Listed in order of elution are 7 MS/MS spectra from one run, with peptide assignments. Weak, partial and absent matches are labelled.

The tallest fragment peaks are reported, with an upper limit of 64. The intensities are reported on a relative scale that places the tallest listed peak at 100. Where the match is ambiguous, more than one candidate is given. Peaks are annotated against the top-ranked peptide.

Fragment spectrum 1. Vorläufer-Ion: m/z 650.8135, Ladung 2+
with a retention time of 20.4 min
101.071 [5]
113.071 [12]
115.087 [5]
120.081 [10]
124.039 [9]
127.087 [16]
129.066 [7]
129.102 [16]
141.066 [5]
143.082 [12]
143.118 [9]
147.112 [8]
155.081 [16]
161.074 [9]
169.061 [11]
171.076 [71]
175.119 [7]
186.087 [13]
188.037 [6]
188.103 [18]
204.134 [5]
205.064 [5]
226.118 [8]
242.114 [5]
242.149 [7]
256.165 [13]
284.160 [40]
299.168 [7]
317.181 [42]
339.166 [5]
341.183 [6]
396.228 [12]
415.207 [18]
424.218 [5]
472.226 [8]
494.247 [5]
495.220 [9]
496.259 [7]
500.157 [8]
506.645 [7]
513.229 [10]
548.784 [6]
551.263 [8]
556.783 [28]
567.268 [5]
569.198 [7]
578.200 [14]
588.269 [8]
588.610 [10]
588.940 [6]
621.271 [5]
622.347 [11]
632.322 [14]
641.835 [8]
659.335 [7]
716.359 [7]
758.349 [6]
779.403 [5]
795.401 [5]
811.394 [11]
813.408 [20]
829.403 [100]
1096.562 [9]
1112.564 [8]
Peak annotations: 147.112 is y1+, 204.134 is y2+, 317.181 is y3+, 659.335 is y7+, 716.359 is y8+, 829.403 is y9+, 415.207 is y9++, 1112.564 is y12+, 556.783 is y12++, 472.226 is b5+, 129.102 is y1-H2O+, 811.394 is y9-H2O+, 161.074 is a2+, 242.114 is internal-GP(+15.99)A, 284.160 is internal-P(+15.99)GL, 341.183 is internal-GLP(+15.99)G, 513.229 is internal-P(+15.99)GP(+15.99)AGT
Best candidate: GMP(+15.99)GLP(+15.99)GP(+15.99)AGTP(+15.99)GK, probability 45%; or GM(+15.99)PGLP(+15.99)GP(+15.99)AGTP(+15.99)GK, probability 25%; or another sequence or form, probability 30%

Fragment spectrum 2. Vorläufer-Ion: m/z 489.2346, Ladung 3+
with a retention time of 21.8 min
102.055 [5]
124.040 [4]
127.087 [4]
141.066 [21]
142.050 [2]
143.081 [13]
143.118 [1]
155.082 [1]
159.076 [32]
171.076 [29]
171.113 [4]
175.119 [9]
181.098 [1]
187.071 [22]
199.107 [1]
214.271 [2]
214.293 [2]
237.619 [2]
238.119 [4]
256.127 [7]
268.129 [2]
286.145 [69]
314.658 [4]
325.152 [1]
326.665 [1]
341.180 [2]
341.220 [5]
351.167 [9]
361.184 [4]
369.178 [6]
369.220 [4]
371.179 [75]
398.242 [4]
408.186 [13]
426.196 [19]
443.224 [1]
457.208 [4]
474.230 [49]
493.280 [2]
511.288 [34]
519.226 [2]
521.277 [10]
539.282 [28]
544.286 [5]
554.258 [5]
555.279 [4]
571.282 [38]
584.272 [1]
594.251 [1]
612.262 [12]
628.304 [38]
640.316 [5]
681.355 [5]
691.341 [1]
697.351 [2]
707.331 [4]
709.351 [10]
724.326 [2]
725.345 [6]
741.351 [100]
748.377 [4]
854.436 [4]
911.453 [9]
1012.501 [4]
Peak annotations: 175.119 is y1+, 361.184 is y3+, 474.230 is y4+, 237.619 is y4++, 571.282 is y5+, 286.145 is y5++, 628.304 is y6+, 314.658 is y6++, 741.351 is y7+, 371.179 is y7++, 854.436 is y8+, 911.453 is y9+, 1012.501 is y10+, 555.279 is y11++, 640.316 is y13++, 187.071 is b2+, 612.262 is b7+, 725.345 is b8+, 457.208 is y4-NH3+, 554.258 is y5-NH3+, 724.326 is y7-NH3+, 594.251 is b7-H2O+, 707.331 is b8-H2O+, 159.076 is a2+, 697.351 is a8+, 127.087 is internal-GP-CO, 143.081 is internal-P(+15.99)G-CO, 143.118 is internal-GL-CO, 155.082 is internal-GP, 171.076 is internal-P(+15.99)G, 171.113 is internal-GL, 181.098 is internal-PT-H2O, 199.107 is internal-PT, 238.119 is internal-GPT-H2O, 256.127 is internal-GPT, 268.129 is internal-P(+15.99)GP, 325.152 is internal-GPP(+15.99)G, 341.180 is internal-GLP(+15.99)G, 369.178 is internal-P(+15.99)GPT, 426.196 is internal-P(+15.99)GPTG, 539.282 is internal-P(+15.99)GPTGL, 102.055 is imm E
Best candidate: GEP(+15.99)GPTGLP(+15.99)GPP(+15.99)GER, probability 70%; or another sequence or form, probability 30%

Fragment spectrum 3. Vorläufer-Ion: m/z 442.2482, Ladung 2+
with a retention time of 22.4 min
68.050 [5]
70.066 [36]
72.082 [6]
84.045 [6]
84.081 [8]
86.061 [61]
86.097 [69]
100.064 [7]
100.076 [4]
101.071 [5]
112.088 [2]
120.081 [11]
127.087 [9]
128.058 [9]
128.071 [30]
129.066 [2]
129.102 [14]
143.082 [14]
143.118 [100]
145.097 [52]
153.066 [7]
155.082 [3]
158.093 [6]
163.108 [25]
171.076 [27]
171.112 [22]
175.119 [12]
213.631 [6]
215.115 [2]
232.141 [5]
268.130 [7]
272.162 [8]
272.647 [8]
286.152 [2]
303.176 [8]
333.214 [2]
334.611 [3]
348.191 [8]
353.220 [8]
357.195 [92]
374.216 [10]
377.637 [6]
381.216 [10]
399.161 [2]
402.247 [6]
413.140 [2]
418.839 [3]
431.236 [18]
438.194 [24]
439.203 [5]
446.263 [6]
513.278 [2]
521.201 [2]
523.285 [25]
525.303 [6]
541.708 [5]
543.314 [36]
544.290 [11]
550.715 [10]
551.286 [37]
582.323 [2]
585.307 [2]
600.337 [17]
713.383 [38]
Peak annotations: no assignments
Best candidate: unknown

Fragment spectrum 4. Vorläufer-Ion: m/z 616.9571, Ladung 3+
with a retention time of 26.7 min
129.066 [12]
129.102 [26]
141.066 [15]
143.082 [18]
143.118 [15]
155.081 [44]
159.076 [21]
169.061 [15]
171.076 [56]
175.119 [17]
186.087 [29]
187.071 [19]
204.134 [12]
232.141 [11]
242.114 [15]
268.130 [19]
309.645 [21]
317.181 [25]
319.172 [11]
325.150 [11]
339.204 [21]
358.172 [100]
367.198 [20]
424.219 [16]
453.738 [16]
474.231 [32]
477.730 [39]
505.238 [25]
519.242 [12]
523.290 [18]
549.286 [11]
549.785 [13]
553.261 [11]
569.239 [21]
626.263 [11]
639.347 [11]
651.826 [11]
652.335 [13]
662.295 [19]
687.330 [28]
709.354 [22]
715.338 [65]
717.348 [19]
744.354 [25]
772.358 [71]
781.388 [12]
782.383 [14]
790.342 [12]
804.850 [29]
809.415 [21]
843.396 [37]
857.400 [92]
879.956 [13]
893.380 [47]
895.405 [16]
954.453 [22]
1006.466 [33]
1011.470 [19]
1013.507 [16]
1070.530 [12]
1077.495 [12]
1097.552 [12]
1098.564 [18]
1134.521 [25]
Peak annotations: 175.119 is y1+, 232.141 is y2+, 319.172 is y3+, 505.238 is y5+, 309.645 is y6++, 715.338 is y7+, 358.172 is y7++, 772.358 is y8+, 843.396 is y9+, 1013.507 is y11+, 155.081 is b2+, 268.130 is b3+, 325.150 is b4+, 569.239 is b6+, 626.263 is b7+, 893.380 is b10+, 1006.466 is b11+, 1077.495 is b12+, 1134.521 is b13+, 339.204 is internal-LAGP
Best candidate: GPP(+15.99)GP(+15.99)MGPP(+15.99)GLAGPP(+15.99)GESGR, probability 35%; or GPP(+15.99)GPM(+15.99)GPP(+15.99)GLAGPP(+15.99)GESGR, probability 25%; or another sequence or form, probability 40%

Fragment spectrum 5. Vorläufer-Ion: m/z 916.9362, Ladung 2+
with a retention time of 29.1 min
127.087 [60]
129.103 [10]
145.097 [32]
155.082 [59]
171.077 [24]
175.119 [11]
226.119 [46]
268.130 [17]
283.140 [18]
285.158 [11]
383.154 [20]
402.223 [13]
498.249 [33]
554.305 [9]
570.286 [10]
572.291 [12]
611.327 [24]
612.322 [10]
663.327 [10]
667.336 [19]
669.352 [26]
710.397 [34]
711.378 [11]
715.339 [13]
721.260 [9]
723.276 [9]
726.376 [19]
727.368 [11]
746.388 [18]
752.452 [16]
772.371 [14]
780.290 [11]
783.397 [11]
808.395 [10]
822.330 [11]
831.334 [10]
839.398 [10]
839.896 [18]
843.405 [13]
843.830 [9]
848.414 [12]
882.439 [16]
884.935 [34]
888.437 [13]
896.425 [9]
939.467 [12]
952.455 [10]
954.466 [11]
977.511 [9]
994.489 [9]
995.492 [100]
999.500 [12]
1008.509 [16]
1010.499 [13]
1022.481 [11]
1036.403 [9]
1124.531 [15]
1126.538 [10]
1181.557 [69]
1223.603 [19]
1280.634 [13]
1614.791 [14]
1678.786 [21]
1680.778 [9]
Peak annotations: 175.119 is y1+, 715.339 is y7+, 772.371 is y8+, 843.405 is y9+, 1126.538 is y12+, 1223.603 is y13+, 1280.634 is y14+, 1678.786 is y18+, 839.896 is y18++, 888.437 is y19++, 155.082 is b2+, 268.130 is b3+, 939.467 is y10-NH3+, 995.492 is y11-H2O+, 498.249 is y11-H2O++, 127.087 is a2+, 226.119 is internal-AGP
Best candidate: GPP(+15.99)GPMGPP(+15.99)GLAGPP(+15.99)GESGR, probability 35%; or another sequence or form, probability 65%

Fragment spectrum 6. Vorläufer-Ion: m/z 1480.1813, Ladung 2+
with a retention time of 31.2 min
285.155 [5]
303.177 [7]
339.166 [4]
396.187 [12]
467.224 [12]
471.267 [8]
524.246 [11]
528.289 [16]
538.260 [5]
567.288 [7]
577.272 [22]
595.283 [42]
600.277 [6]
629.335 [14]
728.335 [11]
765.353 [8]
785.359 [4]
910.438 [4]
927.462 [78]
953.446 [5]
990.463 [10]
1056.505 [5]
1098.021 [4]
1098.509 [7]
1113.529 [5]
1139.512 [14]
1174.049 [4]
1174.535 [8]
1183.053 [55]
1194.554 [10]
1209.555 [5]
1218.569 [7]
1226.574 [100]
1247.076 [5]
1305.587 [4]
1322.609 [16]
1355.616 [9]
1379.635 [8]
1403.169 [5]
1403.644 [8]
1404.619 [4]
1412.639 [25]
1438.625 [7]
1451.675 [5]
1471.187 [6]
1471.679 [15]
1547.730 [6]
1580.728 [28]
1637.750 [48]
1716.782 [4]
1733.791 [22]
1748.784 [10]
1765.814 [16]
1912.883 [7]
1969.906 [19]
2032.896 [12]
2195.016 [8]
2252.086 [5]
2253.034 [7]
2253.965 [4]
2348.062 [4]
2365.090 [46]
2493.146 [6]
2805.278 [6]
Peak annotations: 303.177 is y3+, 471.267 is y5+, 528.289 is y6+, 629.335 is y7+, 927.462 is y10+, 1056.505 is y11+, 1113.529 is y12+, 1226.574 is y13+, 1355.616 is y14+, 1412.639 is y15+, 1580.728 is y17+, 1637.750 is y18+, 1765.814 is y19+, 1912.883 is y20+, 1969.906 is y21+, 2195.016 is y23+, 1098.021 is y23++, 2365.090 is y25+, 1183.053 is y25++, 1218.569 is y26++, 2493.146 is y27+, 1247.076 is y27++, 2805.278 is y31+, 1451.675 is y32++, 396.187 is b5+, 467.224 is b6+, 524.246 is b7+, 595.283 is b8+, 765.353 is b10+, 990.463 is b12+, 1194.554 is b14+, 1322.609 is b15+, 1379.635 is b16+, 1547.730 is b18+, 1733.791 is b20+, 2032.896 is b23+, 910.438 is y10-NH3+, 1209.555 is y13-NH3+, 1748.784 is y19-NH3+, 2348.062 is y25-NH3+, 1174.049 is y25-H2O++, 1174.535 is y25-NH3++, 577.272 is b8-H2O+, 1305.587 is b15-NH3+, 1716.782 is b20-NH3+, 567.288 is a8+, 1471.187 is prec-H2O++, 1471.679 is prec-NH3++, 339.166 is internal-PP(+15.99)GA, 600.277 is internal-P(+15.99)GPQGF
Best candidate: GPP(+15.99)GAAGAP(+15.99)GPQGFQGPAGEP(+15.99)GEP(+15.99)GQTGPAGAR, probability 70%; or another sequence or form, probability 30%

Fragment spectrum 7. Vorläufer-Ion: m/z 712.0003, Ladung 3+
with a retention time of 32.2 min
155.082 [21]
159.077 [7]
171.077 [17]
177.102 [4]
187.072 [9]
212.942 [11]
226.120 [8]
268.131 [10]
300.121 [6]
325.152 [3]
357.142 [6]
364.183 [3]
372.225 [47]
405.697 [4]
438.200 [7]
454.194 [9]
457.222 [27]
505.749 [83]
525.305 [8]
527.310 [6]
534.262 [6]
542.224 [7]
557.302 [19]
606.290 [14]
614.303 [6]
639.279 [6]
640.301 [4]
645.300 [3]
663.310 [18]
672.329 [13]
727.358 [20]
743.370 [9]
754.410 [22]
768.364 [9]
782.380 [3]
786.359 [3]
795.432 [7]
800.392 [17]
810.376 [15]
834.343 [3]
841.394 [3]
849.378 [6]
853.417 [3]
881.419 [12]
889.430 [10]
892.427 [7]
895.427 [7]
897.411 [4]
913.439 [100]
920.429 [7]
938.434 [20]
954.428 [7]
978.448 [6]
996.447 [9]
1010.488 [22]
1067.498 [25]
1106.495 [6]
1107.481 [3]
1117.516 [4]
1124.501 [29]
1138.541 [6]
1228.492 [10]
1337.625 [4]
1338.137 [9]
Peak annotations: 372.225 is y4+, 557.302 is y6+, 672.329 is y7+, 743.370 is y8+, 800.392 is y9+, 913.439 is y10+, 457.222 is y10++, 1010.488 is y11+, 505.749 is y11++, 534.262 is y12++, 1138.541 is y13+, 889.430 is y20++, 187.072 is b2+, 300.121 is b3+, 357.142 is b4+, 454.194 is b5+, 849.378 is b10+, 996.447 is b11+, 1124.501 is b13+, 782.380 is y9-H2O+, 895.427 is y10-H2O+, 663.310 is y15-NH3++, 978.448 is b11-H2O+, 1106.495 is b13-H2O+, 159.077 is a2+, 1067.498 is prec++, 155.082 is internal-GP, 171.077 is internal-P(+15.99)G, 226.120 is internal-QP, 268.131 is internal-P(+15.99)GP, 325.152 is internal-GPP(+15.99)G, 438.200 is internal-P(+15.99)GPP(+15.99)G, 542.224 is internal-P(+15.99)GADGQ
Best candidate: GEP(+15.99)GPP(+15.99)GPAGFAGPP(+15.99)GADGQPGAK, probability 70%; or another sequence or form, probability 30%

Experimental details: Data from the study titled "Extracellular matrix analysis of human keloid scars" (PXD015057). The sample was sourced from Homo sapiens. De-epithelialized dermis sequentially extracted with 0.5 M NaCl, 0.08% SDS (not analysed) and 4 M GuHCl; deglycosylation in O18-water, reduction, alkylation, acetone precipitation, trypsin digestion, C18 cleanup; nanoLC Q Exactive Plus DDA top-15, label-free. The proteins underwent trypsin digestion.